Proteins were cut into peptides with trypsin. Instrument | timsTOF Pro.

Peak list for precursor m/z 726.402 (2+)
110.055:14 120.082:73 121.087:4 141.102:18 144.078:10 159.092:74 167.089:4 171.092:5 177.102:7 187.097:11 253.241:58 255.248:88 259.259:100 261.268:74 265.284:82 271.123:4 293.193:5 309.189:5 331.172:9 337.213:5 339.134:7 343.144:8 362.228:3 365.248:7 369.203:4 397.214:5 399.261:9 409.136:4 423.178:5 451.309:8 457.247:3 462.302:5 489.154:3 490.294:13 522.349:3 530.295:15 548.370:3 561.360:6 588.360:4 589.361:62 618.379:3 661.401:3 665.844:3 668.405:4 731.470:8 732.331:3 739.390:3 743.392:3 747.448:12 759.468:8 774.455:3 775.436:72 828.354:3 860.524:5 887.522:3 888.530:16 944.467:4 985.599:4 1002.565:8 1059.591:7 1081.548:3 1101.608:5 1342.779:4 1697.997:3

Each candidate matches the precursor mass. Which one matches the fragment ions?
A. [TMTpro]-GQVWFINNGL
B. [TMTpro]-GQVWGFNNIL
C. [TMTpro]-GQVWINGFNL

Answer: C
Matches among the b and y ions: 4 for A, 3 for B and 6 for C.

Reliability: almost certain
Fragment assignments:
ion	m/z
imm(F)	120.082
imm(F) isotope	121.087
imm(W)	159.092
a2	462.302
b2	490.294
a3	561.360
b3	589.361
a4	747.448
b4	775.436
a5	860.524
b5	888.530
b6	1002.565
b7	1059.591